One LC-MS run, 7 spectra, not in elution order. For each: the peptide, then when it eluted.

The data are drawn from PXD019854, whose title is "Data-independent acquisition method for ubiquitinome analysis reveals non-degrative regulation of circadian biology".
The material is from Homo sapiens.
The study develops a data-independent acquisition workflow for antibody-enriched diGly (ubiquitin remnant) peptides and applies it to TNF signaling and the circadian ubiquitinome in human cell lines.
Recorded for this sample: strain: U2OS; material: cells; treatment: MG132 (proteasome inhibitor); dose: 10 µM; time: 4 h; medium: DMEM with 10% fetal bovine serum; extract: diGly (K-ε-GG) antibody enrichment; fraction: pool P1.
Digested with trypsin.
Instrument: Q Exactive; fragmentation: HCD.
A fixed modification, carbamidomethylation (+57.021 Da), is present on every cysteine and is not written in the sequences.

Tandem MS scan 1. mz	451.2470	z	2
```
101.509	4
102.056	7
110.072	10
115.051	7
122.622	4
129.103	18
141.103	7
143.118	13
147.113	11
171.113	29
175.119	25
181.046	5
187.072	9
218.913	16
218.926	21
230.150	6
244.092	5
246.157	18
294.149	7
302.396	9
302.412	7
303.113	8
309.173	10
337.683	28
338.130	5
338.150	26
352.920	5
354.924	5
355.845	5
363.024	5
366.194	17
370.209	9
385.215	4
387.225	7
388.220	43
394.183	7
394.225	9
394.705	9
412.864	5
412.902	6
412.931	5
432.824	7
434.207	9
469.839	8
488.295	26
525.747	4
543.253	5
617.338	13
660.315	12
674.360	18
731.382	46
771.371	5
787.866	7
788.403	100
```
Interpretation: LGGGEK[+114.0429]AR
Confidence: secure, 99%
Fragment annotation:
mz,ion
102.056,imm(E)
115.051,internal GG
143.118,a(2)
171.113,b(2)
175.119,y(1)
187.072,internal GE
244.092,internal GGE
246.157,y(2)
309.173,y(4)²⁺
337.683,y(5)²⁺
366.194,y(6)²⁺
394.705,y(7)²⁺
488.295,y(3)
617.338,y(4)
674.360,y(5)
731.382,y(6)
771.371,y(7)-NH3
788.403,y(7)
tR = 9.8 min

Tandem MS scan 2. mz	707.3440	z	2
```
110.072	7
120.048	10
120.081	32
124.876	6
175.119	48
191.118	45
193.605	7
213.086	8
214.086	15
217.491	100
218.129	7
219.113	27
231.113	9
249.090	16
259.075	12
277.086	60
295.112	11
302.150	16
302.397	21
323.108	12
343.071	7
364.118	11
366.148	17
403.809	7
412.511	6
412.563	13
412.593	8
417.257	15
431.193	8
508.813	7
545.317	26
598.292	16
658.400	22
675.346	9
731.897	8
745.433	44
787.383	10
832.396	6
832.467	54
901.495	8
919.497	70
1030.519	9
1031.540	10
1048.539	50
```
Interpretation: AFM[+15.9949]ESSSLQK[+114.0429]R
Confidence: secure, 99%
Fragment annotation:
mz,ion
120.081,imm(F)
175.119,y(1)
191.118,a(2)
219.113,b(2)
249.090,internal M[+15.9949]E-CO
259.075,internal M[+15.9949]E-H2O
277.086,internal M[+15.9949]E
295.112,internal FM[+15.9949]
302.150,b(3)-CH4SO
364.118,internal M[+15.9949]ES
366.148,b(3)
417.257,y(2)
431.193,b(4)-CH4SO
545.317,y(3)
598.292,y(9)²⁺
658.400,y(4)
675.346,prec-CH4SO²⁺
745.433,y(5)
832.467,y(6)
901.495,y(7)-H2O
919.497,y(7)
1048.539,y(8)
tR = 23.5 min

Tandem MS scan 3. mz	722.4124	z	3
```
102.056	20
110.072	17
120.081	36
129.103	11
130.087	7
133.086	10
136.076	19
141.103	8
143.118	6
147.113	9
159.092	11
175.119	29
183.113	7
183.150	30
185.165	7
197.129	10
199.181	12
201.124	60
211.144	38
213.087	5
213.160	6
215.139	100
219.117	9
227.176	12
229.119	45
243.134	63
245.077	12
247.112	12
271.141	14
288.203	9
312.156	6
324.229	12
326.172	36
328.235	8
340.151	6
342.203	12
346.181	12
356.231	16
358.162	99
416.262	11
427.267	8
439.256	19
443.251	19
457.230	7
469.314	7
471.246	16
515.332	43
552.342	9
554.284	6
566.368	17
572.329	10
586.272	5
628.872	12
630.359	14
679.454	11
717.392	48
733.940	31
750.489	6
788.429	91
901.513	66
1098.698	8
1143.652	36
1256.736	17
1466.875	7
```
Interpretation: LEDILDPIIK[+114.0429]IASDVQIR
Confidence: secure, 99%
Fragment annotation:
mz,ion
102.056,imm(E)
175.119,y(1)
183.150,internal PI-CO
199.181,internal IL-CO
201.124,internal DI-CO
211.144,internal PI
213.087,internal DP
215.139,a(2)
227.176,internal IL
229.119,internal DI
243.134,b(2)
245.077,internal ED
288.203,y(2)
324.229,internal PII
326.172,internal LDP
328.235,internal IK[+114.0429]-CO
340.151,b(3)-H2O
342.203,internal DIL
356.231,internal IK[+114.0429]
358.162,b(3)
416.262,y(3)
427.267,internal K[+114.0429]IA
439.256,internal ILDP
443.251,a(4)
457.230,internal DILD
469.314,internal IIK[+114.0429]
471.246,b(4)
515.332,y(4)
566.368,internal PIIK[+114.0429]
572.329,y(9)²⁺
628.872,y(10)²⁺
630.359,y(5)
679.454,internal PIIK[+114.0429]I
717.392,y(6)
733.940,y(12)²⁺
750.489,internal PIIK[+114.0429]IA
788.429,y(7)
901.513,y(8)
1143.652,y(9)
1256.736,y(10)
1466.875,y(12)
tR = 103.9 min

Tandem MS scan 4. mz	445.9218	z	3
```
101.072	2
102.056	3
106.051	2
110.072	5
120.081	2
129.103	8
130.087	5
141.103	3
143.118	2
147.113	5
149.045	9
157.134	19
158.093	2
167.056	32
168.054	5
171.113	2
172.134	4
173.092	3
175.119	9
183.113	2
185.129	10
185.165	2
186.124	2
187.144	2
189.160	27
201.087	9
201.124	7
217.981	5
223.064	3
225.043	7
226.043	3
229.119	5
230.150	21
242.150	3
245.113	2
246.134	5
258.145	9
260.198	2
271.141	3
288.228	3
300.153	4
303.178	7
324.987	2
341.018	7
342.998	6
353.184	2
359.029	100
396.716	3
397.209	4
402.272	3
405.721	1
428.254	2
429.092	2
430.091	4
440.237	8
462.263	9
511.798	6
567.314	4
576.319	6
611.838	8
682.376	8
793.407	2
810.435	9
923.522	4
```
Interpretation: LAEVIQK[+114.0429]HQR
Confidence: secure, 99%
Fragment annotation:
mz,ion
101.072,imm(Q)
102.056,imm(E)
110.072,imm(H)
157.134,a(2)
158.093,y(1)-NH3
175.119,y(1)
185.129,b(2)
303.178,y(2)
397.209,y(5)-NH3²⁺
405.721,y(5)²⁺
440.237,y(3)
462.263,y(6)²⁺
511.798,y(7)²⁺
567.314,y(8)-H2O²⁺
576.319,y(8)²⁺
611.838,y(9)²⁺
682.376,y(4)
793.407,y(5)-NH3
810.435,y(5)
923.522,y(6)
tR = 21.3 min

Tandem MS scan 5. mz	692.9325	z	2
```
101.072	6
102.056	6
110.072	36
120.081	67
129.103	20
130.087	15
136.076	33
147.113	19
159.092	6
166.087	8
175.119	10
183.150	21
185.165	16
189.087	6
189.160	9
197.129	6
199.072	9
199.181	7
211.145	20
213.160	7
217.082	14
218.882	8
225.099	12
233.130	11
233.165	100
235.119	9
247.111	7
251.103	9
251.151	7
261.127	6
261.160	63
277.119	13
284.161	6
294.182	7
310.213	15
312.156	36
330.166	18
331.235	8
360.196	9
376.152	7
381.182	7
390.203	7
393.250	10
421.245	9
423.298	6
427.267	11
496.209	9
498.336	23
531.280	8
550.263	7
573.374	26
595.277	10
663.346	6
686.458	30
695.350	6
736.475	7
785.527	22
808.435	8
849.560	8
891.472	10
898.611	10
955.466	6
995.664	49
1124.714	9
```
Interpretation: LFEPLVIK[+114.0429]ALK
Confidence: secure, 99%
Fragment annotation:
mz,ion
102.056,imm(E)
120.081,imm(F)
129.103,y(1)-H2O
130.087,y(1)-NH3
147.113,y(1)
183.150,internal PL-CO
185.165,internal LV-CO
211.145,internal PL
213.160,internal LV
233.165,a(2)
261.160,b(2)
277.119,internal FE
310.213,internal PLV
331.235,y(3)
390.203,b(3)
423.298,internal PLVI
427.267,internal IK[+114.0429]A
498.336,y(8)²⁺
573.374,y(4)
686.458,y(5)
736.475,internal PLVIK[+114.0429]A
785.527,y(6)
898.611,y(7)
995.664,y(8)
1124.714,y(9)
tR = 80.0 min

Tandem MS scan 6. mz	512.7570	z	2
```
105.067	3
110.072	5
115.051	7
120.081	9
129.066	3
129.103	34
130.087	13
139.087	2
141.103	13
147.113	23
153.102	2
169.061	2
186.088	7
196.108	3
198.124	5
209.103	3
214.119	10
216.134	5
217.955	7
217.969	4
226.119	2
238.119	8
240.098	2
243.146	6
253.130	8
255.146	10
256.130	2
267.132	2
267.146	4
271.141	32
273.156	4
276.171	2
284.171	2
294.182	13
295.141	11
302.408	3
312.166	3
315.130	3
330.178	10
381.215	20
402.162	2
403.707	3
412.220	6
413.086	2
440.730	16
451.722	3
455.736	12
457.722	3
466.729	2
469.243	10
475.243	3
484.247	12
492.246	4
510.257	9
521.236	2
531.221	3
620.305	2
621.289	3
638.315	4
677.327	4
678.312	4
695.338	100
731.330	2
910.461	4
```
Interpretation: SK[+114.0429]GQESFK
Confidence: secure, 99%
Fragment annotation:
mz,ion
120.081,imm(F)
129.103,y(1)-H2O
130.087,y(1)-NH3
147.113,y(1)
186.088,internal GQ
276.171,y(2)-H2O
294.182,y(2)
312.166,b(2)-H2O
315.130,internal GQE
330.178,b(2)
381.215,y(3)
402.162,internal GQES
469.243,y(7)²⁺
492.246,y(4)-H2O
510.257,y(4)
620.305,y(5)-H2O
621.289,y(5)-NH3
638.315,y(5)
677.327,y(6)-H2O
678.312,y(6)-NH3
695.338,y(6)
731.330,b(6)
tR = 12.2 min

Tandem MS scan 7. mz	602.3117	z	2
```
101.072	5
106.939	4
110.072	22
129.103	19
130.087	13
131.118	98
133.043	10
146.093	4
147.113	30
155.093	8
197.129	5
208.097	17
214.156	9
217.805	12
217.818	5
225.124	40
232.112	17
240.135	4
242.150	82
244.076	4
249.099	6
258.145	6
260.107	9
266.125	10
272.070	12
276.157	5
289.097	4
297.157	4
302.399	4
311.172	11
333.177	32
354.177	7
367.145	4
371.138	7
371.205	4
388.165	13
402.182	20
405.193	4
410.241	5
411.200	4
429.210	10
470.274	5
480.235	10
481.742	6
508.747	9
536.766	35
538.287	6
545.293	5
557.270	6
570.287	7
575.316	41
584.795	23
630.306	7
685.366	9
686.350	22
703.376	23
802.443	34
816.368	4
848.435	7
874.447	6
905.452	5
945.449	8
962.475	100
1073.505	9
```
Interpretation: LQCVQK[+114.0429]GEK
Confidence: secure, 99%
Fragment annotation:
mz,ion
101.072,imm(Q)
129.103,y(1)-H2O
130.087,y(1)-NH3
133.043,imm(C(cam))
147.113,y(1)
214.156,a(2)
225.124,b(2)-NH3
232.112,internal CV-CO
242.150,b(2)
258.145,y(2)-H2O
260.107,internal CV
276.157,y(2)
289.097,internal QC
333.177,y(3)
371.205,internal QK[+114.0429]
388.165,internal QCV
402.182,b(3)
411.200,internal K[+114.0429]GE-H2O
429.210,internal K[+114.0429]GE
470.274,internal VQK[+114.0429]
481.742,y(7)²⁺
536.766,y(8)-H2O²⁺
557.270,internal QK[+114.0429]GE
575.316,y(4)
630.306,internal CVQK[+114.0429]
685.366,y(5)-H2O
686.350,y(5)-NH3
703.376,y(5)
802.443,y(6)
945.449,y(7)-NH3
962.475,y(7)
1073.505,y(8)-NH3
tR = 13.8 min